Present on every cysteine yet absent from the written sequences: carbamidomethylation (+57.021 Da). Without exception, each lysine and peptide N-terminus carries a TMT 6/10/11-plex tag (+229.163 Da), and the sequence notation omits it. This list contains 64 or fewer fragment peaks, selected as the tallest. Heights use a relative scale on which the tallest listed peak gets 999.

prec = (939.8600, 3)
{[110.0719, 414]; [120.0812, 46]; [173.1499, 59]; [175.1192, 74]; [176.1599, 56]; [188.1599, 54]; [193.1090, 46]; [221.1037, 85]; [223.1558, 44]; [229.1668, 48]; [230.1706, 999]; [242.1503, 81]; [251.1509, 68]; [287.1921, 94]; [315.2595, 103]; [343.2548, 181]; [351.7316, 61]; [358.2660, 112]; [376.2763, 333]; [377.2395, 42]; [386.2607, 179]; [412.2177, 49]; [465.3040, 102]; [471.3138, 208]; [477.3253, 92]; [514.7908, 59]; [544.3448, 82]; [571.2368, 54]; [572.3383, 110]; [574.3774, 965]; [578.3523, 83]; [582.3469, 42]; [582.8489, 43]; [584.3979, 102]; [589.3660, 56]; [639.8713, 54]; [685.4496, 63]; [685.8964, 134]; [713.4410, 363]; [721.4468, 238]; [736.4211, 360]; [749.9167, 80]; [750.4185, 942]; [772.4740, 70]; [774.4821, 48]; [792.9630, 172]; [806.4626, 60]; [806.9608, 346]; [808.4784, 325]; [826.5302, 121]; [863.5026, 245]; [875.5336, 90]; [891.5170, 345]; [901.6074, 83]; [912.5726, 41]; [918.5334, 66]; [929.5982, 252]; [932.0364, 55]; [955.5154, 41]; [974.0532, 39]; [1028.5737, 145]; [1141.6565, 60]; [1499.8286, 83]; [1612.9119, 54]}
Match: GVWKPETNEILHM[+15.9949]SFPTK [0.99]
Precursor error: +2.8 ppm; Cleavages seen: 15 of 17; Taxon: Mus musculus
Marked peaks: 376.2763 [y1], 477.3253 [y2], 574.3774 [y3], 721.4468 [y4], 808.4784 [y5], 955.5154 [y6], 287.1921 [b1], 386.2607 [b2], 572.3383 [b3], 929.5982 [b4], 465.3040 [b4^2], 578.3523 [b6^2], 685.8964 [b8^2], 1499.8286 [b9], 750.4185 [b9^2], 1612.9119 [b10], 806.9608 [b10^2], 863.5026 [b11^2], 932.0364 [b12^2], 891.5170 [y6-CH4SO], 1028.5737 [y7-CH4SO], 1141.6565 [y8-CH4SO], 912.5726 [b4-NH3], 358.2660 [a2], 544.3448 [a3], 901.6074 [a4], 223.1558 [internal LH-CO], 251.1509 [internal LH], 571.2368 [internal PETNE], 110.0719 [imm(H)], 120.0812 [imm(F)], 230.1706 [whole tag]

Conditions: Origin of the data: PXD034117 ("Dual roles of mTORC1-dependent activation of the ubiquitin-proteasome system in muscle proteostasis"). In terms of species, the sample is from Mus musculus. Experimental condition: material: skeletal muscle. The protease used was trypsin. Instrument | Q Exactive HF.